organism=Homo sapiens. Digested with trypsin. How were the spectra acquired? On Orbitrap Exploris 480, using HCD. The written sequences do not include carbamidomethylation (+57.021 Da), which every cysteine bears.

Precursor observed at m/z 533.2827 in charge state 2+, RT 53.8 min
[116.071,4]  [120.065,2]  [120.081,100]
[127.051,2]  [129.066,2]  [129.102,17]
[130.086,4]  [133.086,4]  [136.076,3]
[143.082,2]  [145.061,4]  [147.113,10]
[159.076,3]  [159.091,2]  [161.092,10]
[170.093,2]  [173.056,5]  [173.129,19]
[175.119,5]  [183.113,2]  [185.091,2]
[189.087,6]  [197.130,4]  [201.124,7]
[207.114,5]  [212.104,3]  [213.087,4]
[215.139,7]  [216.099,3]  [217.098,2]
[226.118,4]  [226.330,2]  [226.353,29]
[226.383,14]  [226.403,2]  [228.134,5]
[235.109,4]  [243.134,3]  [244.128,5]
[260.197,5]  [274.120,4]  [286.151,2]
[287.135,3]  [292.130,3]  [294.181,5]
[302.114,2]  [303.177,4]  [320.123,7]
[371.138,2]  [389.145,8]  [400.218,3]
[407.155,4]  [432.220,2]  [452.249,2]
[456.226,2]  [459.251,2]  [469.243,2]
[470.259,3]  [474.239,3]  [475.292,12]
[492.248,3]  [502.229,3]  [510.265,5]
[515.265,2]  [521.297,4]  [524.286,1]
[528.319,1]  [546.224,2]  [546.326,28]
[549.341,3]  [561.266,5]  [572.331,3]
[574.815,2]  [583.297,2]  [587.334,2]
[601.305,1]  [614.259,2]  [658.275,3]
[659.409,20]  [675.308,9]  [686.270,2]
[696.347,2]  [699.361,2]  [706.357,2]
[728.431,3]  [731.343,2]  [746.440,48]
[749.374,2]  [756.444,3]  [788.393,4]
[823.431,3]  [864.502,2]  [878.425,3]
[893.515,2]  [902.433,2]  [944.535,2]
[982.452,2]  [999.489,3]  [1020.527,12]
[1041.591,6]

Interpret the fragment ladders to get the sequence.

Precursor (2+) at m/z 533.2827: neutral mass 1064.551 Da.

Beginning at water plus a proton (19.018), read the y ions from the C-terminus:
y1 147.113: +128.095 = K
y2 260.197: +113.084 = L/I
y4 475.292: +215.095 = a gap that could be N + T, or Q + S
y5 546.326: +71.034 = A
y6 659.409: +113.083 = L/I
y7 746.440: +87.031 = S
y8 893.515: +147.075 = F
Intact peptide (MH+) less the final y ion: 172.04 = a gap that could be D + G

Reading from the N-terminal end, the b series starts at a proton (1.007):
b2 173.056: +172.049 = a gap that could be D + G
b3 320.123: +147.067 = F
b4 407.155: +87.032 = S

Reading, N- to C-terminus: {172.049}FSLA{215.095}LK (unresolved stretches are given as masses). Each L may be isoleucine.

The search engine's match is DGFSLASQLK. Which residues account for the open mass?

172.049 = DG (calculated 172.048)
215.095 = SQ (calculated 215.091)
The whole peptide comes to 1064.550 Da, against 1064.551 measured.

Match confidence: 0.99
Peak labels: 147.113 -> y1; 260.197 -> y2; 475.292 -> y4; 546.326 -> y5; 659.409 -> y6; 746.440 -> y7; 893.515 -> y8; 173.056 -> b2; 320.123 -> b3; 407.155 -> b4; 129.102 -> y1-H2O; 130.086 -> y1-NH3; 528.319 -> y5-H2O; 728.431 -> y7-H2O; 302.114 -> b3-H2O; 389.145 -> b4-H2O; 502.229 -> b5-H2O; 902.433 -> b9-NH3; 145.061 -> a2; 292.130 -> a3; 524.286 -> parent-H2O²⁺; 159.076 -> internal-AS; 173.129 -> internal-SL-CO; 183.113 -> internal-SL-H2O; 201.124 -> internal-SL; 207.114 -> internal-FS-CO; 216.099 -> internal-SQ; 217.098 -> internal-FS-H2O; 235.109 -> internal-FS; 287.135 -> internal-ASQ; 400.218 -> internal-LASQ; 120.081 -> imm(F)